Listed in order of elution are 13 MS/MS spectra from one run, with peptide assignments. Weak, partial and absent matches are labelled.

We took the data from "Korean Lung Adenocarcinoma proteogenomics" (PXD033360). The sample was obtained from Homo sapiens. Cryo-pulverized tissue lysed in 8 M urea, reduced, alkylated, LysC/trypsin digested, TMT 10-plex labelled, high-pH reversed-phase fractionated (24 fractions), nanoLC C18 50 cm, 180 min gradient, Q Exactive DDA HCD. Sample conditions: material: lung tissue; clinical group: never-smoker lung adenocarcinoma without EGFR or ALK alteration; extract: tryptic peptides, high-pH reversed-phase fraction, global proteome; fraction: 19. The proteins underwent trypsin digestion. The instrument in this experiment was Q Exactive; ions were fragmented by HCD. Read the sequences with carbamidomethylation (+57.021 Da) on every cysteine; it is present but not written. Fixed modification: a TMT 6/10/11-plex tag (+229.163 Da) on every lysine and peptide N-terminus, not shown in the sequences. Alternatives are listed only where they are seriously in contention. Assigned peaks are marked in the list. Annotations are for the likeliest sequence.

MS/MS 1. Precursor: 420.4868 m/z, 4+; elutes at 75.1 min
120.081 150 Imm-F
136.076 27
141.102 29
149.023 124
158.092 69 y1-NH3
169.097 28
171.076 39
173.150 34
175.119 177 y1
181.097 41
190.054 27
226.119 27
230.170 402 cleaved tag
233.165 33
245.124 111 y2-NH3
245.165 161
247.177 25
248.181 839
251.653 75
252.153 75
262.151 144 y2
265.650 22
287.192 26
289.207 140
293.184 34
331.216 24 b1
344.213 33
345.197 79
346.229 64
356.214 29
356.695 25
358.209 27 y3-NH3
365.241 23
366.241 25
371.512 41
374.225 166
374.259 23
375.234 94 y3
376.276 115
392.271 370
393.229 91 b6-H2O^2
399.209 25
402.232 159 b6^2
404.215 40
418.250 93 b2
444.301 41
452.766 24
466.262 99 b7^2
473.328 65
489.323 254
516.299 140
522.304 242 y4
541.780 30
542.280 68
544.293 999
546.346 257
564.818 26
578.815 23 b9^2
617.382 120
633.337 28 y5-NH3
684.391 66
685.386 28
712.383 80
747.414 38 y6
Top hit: TSAGTRQPQFISR with an M+1 precursor (0.99)

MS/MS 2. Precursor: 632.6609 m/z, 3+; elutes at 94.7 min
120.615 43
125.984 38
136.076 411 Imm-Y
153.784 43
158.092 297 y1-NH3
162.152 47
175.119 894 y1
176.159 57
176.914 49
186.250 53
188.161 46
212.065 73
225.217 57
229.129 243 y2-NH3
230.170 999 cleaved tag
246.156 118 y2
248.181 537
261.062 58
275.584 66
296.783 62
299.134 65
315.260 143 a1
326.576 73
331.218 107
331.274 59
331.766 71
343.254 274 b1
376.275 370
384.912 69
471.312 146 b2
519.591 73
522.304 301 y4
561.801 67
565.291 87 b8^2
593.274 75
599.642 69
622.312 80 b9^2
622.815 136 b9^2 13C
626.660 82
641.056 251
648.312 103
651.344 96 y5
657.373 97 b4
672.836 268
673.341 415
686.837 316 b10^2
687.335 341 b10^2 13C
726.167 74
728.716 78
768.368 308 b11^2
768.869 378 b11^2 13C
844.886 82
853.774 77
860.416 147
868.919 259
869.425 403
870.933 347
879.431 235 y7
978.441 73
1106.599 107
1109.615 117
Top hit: IQEGSRDNNEYIAR with an M+2 precursor (0.99)

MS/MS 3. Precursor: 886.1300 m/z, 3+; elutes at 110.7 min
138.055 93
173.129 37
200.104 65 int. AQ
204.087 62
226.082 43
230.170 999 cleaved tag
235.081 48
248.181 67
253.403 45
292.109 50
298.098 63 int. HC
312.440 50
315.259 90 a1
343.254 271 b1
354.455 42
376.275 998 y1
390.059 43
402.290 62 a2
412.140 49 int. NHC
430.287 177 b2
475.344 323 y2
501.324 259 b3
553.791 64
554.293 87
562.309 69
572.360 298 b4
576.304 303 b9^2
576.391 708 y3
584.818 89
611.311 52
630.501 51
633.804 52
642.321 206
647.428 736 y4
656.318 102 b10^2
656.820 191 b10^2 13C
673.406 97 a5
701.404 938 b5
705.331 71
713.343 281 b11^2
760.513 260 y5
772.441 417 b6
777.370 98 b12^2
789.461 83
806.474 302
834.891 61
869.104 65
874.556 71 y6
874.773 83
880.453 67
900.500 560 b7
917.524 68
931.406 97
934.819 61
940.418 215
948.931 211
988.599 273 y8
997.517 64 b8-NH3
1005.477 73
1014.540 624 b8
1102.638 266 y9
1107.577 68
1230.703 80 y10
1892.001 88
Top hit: LSAAEAQNHCNQNGGNLATVK with an M+1 precursor (0.95)

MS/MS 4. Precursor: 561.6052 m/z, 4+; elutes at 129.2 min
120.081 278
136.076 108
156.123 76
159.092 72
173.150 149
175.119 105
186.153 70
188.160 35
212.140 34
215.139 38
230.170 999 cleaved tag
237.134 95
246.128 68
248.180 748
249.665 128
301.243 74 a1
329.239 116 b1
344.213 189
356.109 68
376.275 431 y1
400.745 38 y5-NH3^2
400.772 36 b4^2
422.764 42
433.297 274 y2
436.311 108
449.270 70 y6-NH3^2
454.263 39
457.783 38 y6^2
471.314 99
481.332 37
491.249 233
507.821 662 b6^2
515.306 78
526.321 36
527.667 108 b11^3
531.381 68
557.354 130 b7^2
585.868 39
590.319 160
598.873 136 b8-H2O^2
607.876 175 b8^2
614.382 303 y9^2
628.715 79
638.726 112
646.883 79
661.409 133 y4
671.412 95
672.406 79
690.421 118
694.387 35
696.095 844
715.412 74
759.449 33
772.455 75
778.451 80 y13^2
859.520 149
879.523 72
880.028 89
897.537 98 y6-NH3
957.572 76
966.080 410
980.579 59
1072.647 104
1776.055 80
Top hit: VKGGVDVTLPRVEGK with an M+2 precursor (0.99)

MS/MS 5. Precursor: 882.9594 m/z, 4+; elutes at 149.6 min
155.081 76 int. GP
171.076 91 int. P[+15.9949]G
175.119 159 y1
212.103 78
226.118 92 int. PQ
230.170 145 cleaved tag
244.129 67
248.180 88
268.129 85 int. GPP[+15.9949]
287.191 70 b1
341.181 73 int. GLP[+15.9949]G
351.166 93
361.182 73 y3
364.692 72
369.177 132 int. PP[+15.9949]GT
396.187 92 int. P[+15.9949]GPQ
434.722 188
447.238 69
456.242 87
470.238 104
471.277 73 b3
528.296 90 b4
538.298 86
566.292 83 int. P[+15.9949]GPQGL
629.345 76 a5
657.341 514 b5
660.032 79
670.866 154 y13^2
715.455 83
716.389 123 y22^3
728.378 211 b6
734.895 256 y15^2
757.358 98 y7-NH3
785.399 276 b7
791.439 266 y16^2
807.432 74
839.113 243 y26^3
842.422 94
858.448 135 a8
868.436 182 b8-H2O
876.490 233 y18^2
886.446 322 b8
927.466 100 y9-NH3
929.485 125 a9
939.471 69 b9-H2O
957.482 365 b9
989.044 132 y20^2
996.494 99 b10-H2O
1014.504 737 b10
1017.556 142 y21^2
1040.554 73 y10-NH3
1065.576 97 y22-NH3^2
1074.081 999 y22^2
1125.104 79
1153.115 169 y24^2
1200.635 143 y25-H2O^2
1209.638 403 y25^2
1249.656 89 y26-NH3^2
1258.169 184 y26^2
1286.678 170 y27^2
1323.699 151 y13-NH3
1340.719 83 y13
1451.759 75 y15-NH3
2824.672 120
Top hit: GPSGEAGTAGPP[+15.9949]GTP[+15.9949]GPQGLLGAP[+15.9949]GILGLP[+15.9949]GSRGER (0.75)

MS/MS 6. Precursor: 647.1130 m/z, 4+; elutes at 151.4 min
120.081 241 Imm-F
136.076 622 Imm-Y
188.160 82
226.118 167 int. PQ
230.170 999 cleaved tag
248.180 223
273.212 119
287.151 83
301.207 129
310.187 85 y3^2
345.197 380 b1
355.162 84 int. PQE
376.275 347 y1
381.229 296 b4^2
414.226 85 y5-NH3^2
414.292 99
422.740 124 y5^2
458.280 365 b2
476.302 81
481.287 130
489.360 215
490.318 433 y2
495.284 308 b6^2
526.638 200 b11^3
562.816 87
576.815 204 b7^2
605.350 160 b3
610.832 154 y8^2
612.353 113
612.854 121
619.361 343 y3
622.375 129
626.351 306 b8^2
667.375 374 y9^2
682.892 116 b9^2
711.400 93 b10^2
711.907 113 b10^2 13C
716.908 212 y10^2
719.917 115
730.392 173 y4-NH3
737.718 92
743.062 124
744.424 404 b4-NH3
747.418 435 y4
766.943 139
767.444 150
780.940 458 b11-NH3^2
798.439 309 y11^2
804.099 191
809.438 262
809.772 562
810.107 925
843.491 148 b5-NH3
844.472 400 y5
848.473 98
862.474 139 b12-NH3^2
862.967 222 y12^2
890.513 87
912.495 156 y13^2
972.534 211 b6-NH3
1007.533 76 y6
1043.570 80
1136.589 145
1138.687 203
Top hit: DLFRVEYVIGRYPQENK with an M+1 precursor (0.99)

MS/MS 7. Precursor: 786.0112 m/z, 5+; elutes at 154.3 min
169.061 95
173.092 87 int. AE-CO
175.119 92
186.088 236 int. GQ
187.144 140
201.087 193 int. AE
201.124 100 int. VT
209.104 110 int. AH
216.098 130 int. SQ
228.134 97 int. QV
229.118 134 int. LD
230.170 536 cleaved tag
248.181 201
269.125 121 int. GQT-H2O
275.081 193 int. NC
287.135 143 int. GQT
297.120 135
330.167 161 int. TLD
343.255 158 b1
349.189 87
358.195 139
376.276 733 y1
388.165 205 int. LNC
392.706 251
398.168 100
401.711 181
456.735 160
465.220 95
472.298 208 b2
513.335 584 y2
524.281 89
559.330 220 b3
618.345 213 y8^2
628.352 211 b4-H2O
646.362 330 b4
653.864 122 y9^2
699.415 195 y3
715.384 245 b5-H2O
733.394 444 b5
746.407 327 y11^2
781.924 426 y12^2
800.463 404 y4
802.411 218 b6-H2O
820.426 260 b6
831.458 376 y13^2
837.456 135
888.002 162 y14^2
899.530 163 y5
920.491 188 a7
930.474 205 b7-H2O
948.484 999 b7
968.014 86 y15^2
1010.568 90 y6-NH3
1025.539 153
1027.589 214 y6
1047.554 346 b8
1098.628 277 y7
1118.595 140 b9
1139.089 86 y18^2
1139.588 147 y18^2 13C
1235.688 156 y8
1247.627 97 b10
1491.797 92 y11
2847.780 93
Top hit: IESSSSQVAEGQTLDLNCLVAGQAHAQVTWHK with an M+3 precursor (0.95)

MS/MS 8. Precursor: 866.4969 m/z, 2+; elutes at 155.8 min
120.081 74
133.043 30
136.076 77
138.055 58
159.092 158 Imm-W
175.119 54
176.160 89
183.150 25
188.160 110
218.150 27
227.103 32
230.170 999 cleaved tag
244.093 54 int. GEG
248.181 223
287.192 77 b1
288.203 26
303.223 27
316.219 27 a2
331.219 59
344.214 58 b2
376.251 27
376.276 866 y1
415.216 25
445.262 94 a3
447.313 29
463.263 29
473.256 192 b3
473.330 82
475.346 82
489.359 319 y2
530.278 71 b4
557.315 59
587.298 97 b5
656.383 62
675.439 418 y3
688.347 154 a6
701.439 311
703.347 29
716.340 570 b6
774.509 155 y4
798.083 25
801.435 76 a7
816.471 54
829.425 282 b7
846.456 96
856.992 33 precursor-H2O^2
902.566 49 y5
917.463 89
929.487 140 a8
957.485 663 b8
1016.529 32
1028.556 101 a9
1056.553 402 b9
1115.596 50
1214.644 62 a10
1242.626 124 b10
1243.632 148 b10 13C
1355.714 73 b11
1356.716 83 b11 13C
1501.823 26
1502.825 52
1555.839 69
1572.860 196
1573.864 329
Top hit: GGEGGELQVWIK with an M+1 precursor (0.99)

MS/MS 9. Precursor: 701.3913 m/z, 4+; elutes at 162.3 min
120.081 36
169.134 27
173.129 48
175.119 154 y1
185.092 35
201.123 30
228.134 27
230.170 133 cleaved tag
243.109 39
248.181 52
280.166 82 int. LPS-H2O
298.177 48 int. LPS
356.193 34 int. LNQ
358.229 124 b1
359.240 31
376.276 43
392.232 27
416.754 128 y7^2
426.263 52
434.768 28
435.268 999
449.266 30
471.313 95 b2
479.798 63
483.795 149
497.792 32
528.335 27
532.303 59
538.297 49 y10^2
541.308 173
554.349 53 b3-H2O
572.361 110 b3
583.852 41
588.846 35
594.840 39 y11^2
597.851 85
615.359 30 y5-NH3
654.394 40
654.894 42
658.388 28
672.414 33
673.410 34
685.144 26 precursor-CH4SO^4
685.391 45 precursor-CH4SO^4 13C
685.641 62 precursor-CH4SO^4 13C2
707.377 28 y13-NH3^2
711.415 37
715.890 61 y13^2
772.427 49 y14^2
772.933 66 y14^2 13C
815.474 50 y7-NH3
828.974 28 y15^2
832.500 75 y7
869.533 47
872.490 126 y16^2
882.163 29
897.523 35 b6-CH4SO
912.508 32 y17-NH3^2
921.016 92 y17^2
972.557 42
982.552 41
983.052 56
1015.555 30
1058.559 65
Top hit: QLTEM[+15.9949]LPSILNQLGADSLTSLRR with an M+1 precursor (0.98)

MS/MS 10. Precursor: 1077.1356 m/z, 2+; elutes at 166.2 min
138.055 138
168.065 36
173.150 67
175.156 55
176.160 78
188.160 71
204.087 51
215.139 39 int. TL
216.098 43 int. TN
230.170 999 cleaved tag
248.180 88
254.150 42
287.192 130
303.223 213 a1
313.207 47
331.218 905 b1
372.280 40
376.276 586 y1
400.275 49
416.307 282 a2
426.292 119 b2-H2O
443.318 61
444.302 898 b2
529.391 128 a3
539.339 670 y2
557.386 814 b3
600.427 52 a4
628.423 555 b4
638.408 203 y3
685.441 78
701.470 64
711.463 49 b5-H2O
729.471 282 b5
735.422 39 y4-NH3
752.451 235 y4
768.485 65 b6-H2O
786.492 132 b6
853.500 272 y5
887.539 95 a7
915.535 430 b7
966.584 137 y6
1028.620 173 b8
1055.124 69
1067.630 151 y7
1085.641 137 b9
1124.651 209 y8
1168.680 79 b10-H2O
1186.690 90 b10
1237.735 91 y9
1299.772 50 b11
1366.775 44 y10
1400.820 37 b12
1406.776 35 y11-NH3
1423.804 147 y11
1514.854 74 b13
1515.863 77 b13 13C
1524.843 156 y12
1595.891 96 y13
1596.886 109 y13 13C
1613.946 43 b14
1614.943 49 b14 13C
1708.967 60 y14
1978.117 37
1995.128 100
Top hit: TILATGELGTLTNVYK with an M+1 precursor (0.99)

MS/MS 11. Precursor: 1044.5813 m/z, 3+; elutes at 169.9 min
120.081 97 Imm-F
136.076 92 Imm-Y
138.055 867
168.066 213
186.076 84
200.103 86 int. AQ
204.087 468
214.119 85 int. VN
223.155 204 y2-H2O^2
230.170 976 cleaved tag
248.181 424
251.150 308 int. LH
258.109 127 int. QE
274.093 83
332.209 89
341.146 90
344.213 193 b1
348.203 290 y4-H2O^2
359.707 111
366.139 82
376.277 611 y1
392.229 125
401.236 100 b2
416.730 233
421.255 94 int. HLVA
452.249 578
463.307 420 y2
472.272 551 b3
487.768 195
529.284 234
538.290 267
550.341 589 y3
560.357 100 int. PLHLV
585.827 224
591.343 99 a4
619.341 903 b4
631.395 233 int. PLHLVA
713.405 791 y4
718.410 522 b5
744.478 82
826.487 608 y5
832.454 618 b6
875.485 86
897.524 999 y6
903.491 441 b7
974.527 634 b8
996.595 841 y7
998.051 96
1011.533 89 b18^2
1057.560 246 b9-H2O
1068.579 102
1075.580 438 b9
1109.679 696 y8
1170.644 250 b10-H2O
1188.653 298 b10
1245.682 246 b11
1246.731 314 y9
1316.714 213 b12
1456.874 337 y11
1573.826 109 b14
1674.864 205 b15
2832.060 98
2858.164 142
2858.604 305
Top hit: NGAFVNAATLGAQETPLHLVALYSSK with an M+1 precursor (0.99)

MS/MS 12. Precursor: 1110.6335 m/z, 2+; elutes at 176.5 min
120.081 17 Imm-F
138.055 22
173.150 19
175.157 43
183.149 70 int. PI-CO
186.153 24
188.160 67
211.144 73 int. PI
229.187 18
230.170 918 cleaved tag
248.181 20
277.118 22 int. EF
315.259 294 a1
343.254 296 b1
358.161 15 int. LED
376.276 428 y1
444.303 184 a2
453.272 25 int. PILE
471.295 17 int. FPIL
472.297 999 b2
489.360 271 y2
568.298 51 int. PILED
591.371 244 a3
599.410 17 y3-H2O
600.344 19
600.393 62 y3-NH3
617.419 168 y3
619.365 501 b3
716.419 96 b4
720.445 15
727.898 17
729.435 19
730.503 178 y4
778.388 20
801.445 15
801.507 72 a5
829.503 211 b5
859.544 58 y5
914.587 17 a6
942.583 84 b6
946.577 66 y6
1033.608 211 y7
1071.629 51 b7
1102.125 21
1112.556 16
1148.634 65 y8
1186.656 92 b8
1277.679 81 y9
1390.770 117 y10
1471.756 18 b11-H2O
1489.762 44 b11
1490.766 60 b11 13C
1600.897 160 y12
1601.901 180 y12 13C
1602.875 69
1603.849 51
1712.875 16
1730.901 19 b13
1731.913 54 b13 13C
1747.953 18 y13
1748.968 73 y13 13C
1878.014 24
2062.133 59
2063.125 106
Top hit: IEFPILEDSSELQLK with an M+1 precursor (0.99)

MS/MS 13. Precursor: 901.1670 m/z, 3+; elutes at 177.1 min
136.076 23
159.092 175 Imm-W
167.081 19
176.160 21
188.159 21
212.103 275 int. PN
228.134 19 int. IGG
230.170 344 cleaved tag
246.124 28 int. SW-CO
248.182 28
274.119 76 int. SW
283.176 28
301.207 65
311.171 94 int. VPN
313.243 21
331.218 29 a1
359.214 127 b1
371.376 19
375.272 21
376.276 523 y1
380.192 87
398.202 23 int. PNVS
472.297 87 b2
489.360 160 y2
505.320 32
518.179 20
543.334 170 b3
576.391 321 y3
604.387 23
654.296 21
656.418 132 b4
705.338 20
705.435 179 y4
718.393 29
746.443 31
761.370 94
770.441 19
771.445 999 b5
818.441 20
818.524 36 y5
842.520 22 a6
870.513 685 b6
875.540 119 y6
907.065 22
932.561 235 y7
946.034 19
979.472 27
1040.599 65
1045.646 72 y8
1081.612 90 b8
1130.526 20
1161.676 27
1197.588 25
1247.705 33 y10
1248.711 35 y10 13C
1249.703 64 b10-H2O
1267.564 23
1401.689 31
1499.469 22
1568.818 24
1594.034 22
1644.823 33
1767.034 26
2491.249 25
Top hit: EIAIDVPNVSWSDIGGLESIK with an M+1 precursor (0.99)